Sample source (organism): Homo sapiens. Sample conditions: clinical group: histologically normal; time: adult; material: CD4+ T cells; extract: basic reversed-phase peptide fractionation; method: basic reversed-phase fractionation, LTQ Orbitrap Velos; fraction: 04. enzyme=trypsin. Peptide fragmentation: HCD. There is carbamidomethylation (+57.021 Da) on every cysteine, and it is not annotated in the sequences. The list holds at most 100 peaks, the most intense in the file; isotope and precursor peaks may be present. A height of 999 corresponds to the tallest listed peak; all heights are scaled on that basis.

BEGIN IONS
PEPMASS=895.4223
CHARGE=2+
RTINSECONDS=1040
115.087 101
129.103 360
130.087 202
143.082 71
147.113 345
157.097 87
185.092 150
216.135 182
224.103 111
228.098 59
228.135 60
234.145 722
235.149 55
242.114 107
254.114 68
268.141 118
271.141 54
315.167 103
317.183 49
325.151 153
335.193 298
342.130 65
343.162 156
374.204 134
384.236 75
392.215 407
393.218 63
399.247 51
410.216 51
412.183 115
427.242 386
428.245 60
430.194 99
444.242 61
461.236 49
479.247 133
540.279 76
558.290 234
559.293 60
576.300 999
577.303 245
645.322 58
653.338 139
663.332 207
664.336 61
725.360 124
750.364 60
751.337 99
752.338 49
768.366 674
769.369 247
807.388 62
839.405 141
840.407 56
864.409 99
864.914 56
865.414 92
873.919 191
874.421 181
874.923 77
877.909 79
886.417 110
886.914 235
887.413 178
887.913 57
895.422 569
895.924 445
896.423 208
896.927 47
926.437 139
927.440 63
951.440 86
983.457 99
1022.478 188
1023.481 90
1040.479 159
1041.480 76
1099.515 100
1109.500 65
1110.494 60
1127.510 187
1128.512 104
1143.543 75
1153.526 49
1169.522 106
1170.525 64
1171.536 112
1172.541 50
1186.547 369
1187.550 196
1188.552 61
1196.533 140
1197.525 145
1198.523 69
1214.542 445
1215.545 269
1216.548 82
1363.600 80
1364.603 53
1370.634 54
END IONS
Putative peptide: (carb)-VQRPEDASGGSSPSGTSK, probability 99%
Theoretical neutral mass: 1788.8238 Da
Matched intensity: 87%
From protein: Ena/VASP-like protein (EVL, Q9UI08)
Position in protein: 235-252
Taxon: Homo sapiens
Peak identities: 147.113 is y1; 234.145 is y2; 335.193 is y3; 392.215 is y4; 479.247 is y5; 576.300 is y6; 663.332 is y7; 750.364 is y8; 807.388 is y9; 864.409 is y10; 951.440 is y11; 1022.478 is y12; 1363.600 is y15; 143.082 is b1; 271.141 is b2; 427.242 is b3; 653.338 is b5; 768.366 is b6; 839.405 is b7; 926.437 is b8; 983.457 is b9; 1040.479 is b10; 1127.510 is b11; 1214.542 is b12; 129.103 is y1-H2O; 130.087 is y1-NH3; 216.135 is y2-H2O; 317.183 is y3-H2O; 374.204 is y4-H2O; 461.236 is y5-H2O; 558.290 is y6-H2O; 645.322 is y7-H2O; 254.114 is b2-NH3; 410.216 is b3-NH3; 751.337 is b6-NH3; 1109.500 is b11-H2O; 1196.533 is b12-H2O; 1197.525 is b12-NH3; 115.087 is a1; 399.247 is a3; 1099.515 is a11; 1186.547 is a12; 886.417 is parent-H2O++; 886.914 is parent-NH3++; 895.422 is parent++; 157.097 is int SP-CO; 185.092 is int SP; 224.103 is int PSG-H2O; 242.114 is int PSG; 342.130 is int PED; 343.162 is int PSGT; 430.194 is int PSGTS; 235.149 is y2 iso1; 393.218 is y4 iso1; 428.245 is b3 iso1; 559.293 is y6-H2O iso1; 577.303 is y6 iso1; 664.336 is y7 iso1; 752.338 is b6-NH3 iso1; 769.369 is b6 iso1; 840.407 is b7 iso1; 865.414 is y10 iso1; 887.413 is parent-NH3++ iso1; 887.913 is parent-NH3++ iso2; 895.924 is parent++ iso1; 896.423 is parent++ iso2; 896.927 is parent++ iso3; 927.440 is b8 iso1; 1023.481 is y12 iso1; 1041.480 is b10 iso1; 1110.494 is b11-H2O iso1; 1128.512 is b11 iso1; 1187.550 is a12 iso1; 1188.552 is a12 iso2; 1198.523 is b12-NH3 iso1; 1215.545 is b12 iso1; 1216.548 is b12 iso2; 1364.603 is y15 iso1